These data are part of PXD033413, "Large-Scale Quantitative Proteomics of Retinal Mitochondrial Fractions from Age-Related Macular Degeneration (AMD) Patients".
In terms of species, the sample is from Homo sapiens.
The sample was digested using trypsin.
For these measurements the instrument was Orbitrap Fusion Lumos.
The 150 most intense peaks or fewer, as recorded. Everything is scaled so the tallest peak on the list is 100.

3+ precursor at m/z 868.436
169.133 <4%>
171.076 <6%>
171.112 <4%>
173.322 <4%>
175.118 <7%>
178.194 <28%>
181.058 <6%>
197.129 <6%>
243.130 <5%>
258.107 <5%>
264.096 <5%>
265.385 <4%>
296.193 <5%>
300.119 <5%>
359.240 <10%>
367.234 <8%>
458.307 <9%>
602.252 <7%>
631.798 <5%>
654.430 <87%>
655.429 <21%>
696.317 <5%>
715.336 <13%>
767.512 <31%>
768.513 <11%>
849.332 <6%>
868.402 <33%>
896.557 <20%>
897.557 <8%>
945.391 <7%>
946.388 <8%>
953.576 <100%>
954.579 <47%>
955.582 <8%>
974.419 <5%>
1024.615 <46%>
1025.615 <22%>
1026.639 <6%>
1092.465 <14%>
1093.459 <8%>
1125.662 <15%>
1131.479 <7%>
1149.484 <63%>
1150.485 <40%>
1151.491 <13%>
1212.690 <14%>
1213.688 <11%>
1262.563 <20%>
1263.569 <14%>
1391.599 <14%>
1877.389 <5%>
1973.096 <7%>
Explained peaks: y1 +R = 175.12, y3 +AI = 359.24, y4 +V = 458.31, y6 +PV = 654.43, y7 +I = 767.51, y8 +E = 896.56, y9 +G = 953.58, y10 +A = 1024.62, y11 +T = 1125.66, y12 +S = 1212.69, b5 = 602.25, b6 +L = 715.34, b8 +S[Formyl]D = 945.39, b9 +F = 1092.47, b10 +G = 1149.48, b11 +L = 1262.56, b12 +E = 1391.60, b12++ = 696.32, b10-H2O = 1131.48, PV-CO internal = 169.13, GL internal = 171.11, PV internal = 197.13, AGE internal = 258.11, PVVA internal = 367.23, y6 iso1 = 655.43, y7 iso1 = 768.51, y8 iso1 = 897.56, b8 iso1 = 946.39, y9 iso1 = 954.58, y9 iso2 = 955.58, y10 iso1 = 1025.62, b9 iso1 = 1093.46, b10 iso1 = 1150.49, b10 iso2 = 1151.49, y12 iso1 = 1213.69, b11 iso1 = 1263.57
Likeliest peptide: TFSHELS[Formyl]DFGLESTAGEIPVVAIR
P(correct): 85%
Modified residues: formylation on S7
Chemical formula: C116H179N29O39
Monoisotopic mass: 2602.2915 Da
Bond coverage: 16 of 23
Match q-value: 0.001
From protein: Protein disulfide-isomerase A3 (PDIA3, P30101)
Location: 306-329
Taxon: Homo sapiens